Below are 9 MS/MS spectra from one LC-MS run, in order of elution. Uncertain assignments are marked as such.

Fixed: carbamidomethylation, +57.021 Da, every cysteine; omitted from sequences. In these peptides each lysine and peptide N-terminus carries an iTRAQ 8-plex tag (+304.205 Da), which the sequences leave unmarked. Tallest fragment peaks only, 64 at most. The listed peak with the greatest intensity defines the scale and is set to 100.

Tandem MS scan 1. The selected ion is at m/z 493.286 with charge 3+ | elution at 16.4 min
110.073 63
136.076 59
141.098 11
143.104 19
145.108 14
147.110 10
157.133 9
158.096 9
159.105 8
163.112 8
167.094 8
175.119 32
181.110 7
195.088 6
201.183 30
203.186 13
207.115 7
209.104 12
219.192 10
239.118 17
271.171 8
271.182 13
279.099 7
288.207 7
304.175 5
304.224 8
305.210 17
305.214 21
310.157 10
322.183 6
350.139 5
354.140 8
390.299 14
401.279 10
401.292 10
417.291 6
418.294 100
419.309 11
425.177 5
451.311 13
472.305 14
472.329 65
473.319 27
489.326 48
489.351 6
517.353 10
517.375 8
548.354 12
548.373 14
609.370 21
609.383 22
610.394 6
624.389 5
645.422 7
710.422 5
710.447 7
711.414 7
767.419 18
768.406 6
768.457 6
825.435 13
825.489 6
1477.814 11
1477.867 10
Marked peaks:
175.119,y1 +R
288.207,y2 +I
401.292,y3 +I
472.329,y4 +A
609.383,y5 +H
710.422,y6 +T
418.294,b1 +L
489.326,b2 +A
767.419,b4 +YD
271.171,y2-NH3
390.299,a1
181.110,internal-HA-CO
209.104,internal-HA
279.099,internal-YD
354.140,internal-DTH
425.177,internal-DTHA
110.073,H immonium
136.076,Y immonium
305.214,whole tag
Candidate: LAYDTHAIIR selected as M+1 (confident)
Share of listed intensity explained: 52%

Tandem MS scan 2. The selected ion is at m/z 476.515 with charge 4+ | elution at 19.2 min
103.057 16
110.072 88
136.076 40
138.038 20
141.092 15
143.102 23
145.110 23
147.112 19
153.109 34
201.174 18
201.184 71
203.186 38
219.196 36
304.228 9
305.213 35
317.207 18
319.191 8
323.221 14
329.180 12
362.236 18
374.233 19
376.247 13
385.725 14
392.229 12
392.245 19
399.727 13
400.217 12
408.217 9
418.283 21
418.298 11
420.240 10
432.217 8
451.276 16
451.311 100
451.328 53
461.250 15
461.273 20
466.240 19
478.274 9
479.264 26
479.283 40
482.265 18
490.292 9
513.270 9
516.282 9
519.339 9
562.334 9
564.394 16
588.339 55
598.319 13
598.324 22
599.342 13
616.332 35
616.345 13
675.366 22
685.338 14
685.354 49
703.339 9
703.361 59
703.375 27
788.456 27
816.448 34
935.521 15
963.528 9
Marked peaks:
451.311,y1 +K
564.394,y2 +L
392.245,b1 +S
479.283,b2 +S
616.332,b3 +H
703.361,b4 +S
816.448,b5 +I
963.528,b6 +F
482.265,b6++
461.273,b2-H2O
598.324,b3-H2O
685.354,b4-H2O
399.727,b5-H2O++
451.276,a2
588.339,a3
675.366,a4
788.456,a5
935.521,a6
110.072,H immonium
305.213,whole tag
Candidate: SSHSIFFNNLK selected as M+1 (possible); alternatively SSHSIFFN(+0.98)NLK (unlikely); alternatively SSHSIFFNN(+0.98)LK (unlikely)
Either deamidation, or the instrument picked a heavier isotope.
From protein: Dolichyl-diphosphooligosaccharide--protein glycosyltransferase 48 kDa subunit (Ahy_B03g068147, A0A445A8R7)

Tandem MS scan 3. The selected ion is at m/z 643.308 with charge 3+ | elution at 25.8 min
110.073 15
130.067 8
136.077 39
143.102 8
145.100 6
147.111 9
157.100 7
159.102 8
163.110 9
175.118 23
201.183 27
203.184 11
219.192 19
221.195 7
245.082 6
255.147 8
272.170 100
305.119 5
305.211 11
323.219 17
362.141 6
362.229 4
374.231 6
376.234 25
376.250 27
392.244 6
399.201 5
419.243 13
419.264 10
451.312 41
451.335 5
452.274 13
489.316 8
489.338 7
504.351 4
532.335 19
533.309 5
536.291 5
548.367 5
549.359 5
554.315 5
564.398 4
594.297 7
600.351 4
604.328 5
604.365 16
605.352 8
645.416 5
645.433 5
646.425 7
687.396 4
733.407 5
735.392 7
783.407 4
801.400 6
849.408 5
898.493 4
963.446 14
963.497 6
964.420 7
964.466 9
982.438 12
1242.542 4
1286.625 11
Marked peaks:
175.118,y1 +R
272.170,y2 +P
801.400,y7
964.466,y8 +Y
376.250,b1 +A
489.338,b2 +L
604.365,b3 +D
733.407,b4 +E
963.446,b6 +DD
255.147,y2-NH3
783.407,y7-H2O
136.077,Y immonium
305.211,whole tag
Candidate: ALDEDDYDSLVDPR selected as M+1 (confident)
Share of listed intensity explained: 37%

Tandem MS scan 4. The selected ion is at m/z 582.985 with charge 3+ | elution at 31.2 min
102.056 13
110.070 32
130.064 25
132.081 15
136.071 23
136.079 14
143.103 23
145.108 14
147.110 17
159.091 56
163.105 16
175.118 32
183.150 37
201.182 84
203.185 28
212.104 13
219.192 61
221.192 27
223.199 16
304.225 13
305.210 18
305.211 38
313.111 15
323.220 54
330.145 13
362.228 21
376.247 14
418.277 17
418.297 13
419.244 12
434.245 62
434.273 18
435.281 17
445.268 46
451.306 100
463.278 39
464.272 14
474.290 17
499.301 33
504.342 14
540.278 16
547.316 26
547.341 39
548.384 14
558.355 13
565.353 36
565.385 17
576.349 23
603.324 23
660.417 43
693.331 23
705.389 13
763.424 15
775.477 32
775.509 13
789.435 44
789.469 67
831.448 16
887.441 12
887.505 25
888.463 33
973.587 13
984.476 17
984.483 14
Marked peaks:
175.118,y1 +R
474.290,y3 +WL
603.324,y4 +E
362.228,b1 +G
463.278,b2 +T
445.268,b2-H2O
558.355,b3-H2O
435.281,a2
102.056,E immonium
159.091,W immonium
305.211,whole tag
Candidate: GTLEGPGGGIEWLR selected as M+1 (possible)

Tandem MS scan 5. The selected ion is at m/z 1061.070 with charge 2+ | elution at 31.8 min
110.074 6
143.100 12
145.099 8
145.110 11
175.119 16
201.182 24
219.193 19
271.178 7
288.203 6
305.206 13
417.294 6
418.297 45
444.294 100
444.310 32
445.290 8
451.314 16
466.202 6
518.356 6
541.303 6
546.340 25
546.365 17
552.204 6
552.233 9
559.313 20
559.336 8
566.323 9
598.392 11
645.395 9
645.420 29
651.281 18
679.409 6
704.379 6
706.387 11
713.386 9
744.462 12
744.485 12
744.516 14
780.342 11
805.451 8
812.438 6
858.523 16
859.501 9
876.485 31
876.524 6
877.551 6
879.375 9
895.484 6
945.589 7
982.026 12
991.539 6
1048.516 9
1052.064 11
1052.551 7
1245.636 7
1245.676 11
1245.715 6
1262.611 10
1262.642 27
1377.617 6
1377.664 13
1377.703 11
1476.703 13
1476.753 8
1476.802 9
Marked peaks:
175.119,y1 +R
288.203,y2 +L
444.294,y4 +GV
559.313,y5 +N(+0.98)
706.387,y6 +F
805.451,y7 +V
876.485,y8 +A
991.539,y9 +N(+0.98)
1377.664,y13
1476.753,y14 +V
418.297,b1 +I
546.365,b2 +Q
645.420,b3 +V
744.485,b4 +V
858.523,b5 +N
1245.676,b9
271.178,y2-NH3
1245.636,y12-H2O
518.356,a2
1052.064,precursor-H2O++
1052.551,precursor-NH3++
Candidate: IQVVNSQGN(+0.98)AVFN(+0.98)GVLR (possible); alternatively IQVVN(+0.98)SQGNAVFN(+0.98)GVLR (possible)
The peaks do not settle the modification site.

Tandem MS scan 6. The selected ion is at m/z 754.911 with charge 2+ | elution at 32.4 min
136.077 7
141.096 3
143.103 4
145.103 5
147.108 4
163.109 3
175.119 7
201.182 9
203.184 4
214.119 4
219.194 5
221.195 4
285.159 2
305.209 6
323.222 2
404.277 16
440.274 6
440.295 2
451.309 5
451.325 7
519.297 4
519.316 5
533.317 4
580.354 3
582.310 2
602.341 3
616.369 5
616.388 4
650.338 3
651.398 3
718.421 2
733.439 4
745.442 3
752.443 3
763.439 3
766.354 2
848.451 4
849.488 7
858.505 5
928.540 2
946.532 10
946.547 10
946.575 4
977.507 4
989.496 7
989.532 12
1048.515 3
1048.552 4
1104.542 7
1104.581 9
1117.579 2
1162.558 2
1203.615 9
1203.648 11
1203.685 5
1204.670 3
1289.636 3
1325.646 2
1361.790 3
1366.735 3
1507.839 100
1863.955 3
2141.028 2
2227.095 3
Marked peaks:
175.119,y1 +R
616.369,y6
858.505,y8 +LE
989.532,y9 +M
1104.581,y10 +D
404.277,b1 +V
519.316,b2 +D
650.338,b3 +M
763.439,b4 +L
1048.552,b7 +EGV
1117.579,b8-H2O
1507.839,precursor
305.209,whole tag
Candidate: VDMLEGVSVVR selected as M+1 (probable)
Share of listed intensity explained: 44%

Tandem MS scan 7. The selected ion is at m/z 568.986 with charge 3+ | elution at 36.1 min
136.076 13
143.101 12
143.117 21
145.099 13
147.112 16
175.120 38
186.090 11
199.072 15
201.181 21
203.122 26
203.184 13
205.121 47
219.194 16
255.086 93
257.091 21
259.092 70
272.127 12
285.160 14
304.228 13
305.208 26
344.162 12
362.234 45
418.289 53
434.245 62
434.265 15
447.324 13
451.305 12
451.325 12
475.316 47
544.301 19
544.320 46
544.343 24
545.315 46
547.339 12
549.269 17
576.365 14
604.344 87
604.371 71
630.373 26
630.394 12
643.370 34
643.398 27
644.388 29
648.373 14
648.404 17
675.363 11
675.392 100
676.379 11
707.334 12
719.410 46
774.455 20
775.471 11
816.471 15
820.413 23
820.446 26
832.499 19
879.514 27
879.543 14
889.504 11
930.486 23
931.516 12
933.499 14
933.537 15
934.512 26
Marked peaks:
175.120,y1 +R
544.320,y5
643.398,y6 +V
930.486,y9 +DTA
362.234,b1 +G
475.316,b2 +L
604.371,b3 +E
675.392,b4 +A
774.455,b5 +V
889.504,b6 +D
447.324,a2
576.365,a3
Candidate: GLEAVDTAVGQLAR selected as M+1 (confident)
Share of listed intensity explained: 27% | From protein: Metalloenzyme domain-containing protein (Ahy_A04g017392, A0A445DAV0)

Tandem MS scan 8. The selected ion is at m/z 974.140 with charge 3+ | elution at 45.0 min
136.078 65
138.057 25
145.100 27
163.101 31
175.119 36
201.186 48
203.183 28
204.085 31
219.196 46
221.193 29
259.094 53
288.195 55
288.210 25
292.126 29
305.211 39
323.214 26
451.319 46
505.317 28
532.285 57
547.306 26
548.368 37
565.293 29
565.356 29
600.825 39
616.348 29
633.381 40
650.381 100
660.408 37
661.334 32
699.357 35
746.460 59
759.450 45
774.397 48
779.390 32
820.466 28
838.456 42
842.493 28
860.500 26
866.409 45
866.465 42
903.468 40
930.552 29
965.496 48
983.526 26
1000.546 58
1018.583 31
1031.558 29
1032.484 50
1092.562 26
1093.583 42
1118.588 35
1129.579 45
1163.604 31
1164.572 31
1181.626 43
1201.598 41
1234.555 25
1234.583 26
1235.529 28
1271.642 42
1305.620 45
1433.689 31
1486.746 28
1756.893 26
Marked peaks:
175.119,y1 +R
532.285,y4 +QQT
661.334,y5 +E
774.397,y6 +L
903.468,y7 +E
1032.484,y8 +E
1234.583,y10 +AM
1305.620,y11 +A
1433.689,y13 +GA
650.381,b3 +M(+15.99)VV
838.456,b5 +ST
1129.579,b7 +YQ
1271.642,b9 +AA
1486.746,b12 +SGA
1756.893,b16
820.466,b5-H2O
983.526,b6-H2O
136.078,Y immonium
305.211,whole tag
Candidate: M(+15.99)VVSTYQAASGAGAAAMEELEQQTR selected as M+1 (confident)
Share of listed intensity explained: 34%

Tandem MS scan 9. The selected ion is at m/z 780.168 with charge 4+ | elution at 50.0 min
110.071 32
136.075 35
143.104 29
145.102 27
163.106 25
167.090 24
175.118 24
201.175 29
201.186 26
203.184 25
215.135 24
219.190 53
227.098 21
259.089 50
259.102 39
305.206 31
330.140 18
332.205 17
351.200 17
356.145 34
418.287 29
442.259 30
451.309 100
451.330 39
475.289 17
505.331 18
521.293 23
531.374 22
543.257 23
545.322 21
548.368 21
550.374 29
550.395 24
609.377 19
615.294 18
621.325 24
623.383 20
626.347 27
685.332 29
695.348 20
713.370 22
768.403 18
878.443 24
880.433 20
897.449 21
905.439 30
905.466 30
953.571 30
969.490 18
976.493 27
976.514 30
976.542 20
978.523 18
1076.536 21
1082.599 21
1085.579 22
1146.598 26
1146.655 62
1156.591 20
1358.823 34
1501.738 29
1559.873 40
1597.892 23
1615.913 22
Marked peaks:
175.118,y1 +R
621.325,y5
768.403,y6 +F
905.466,y7 +H
976.493,y8 +A
1146.598,y10 +AV
1501.738,y13 +PEE
545.322,b7++
1146.655,b8 +G
623.383,b9++ +V
1358.823,b10 +L
110.071,H immonium
Candidate: HILNLGHGVLVGTPEEAVAHFFEVAR selected as M+1 (probable)
Share of listed intensity explained: 20%

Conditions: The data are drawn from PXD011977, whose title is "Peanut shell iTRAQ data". Taxonomy: Arachis hypogaea. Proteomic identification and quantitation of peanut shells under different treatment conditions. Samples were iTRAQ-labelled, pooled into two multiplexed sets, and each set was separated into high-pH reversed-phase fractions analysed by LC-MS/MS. iTRAQ-labelled peptides pooled, fractionated by high-pH (pH 9.8) reversed-phase HPLC on a Prominence system, fractions analysed on a TripleTOF 5600. Sample details: run type: fraction series; material: shell; extract: high-pH reversed-phase peptide fraction; itraq channels: mixed treatment conditions. The peptides result from digestion with trypsin. Tandem mass spectra were obtained on TripleTOF 5600.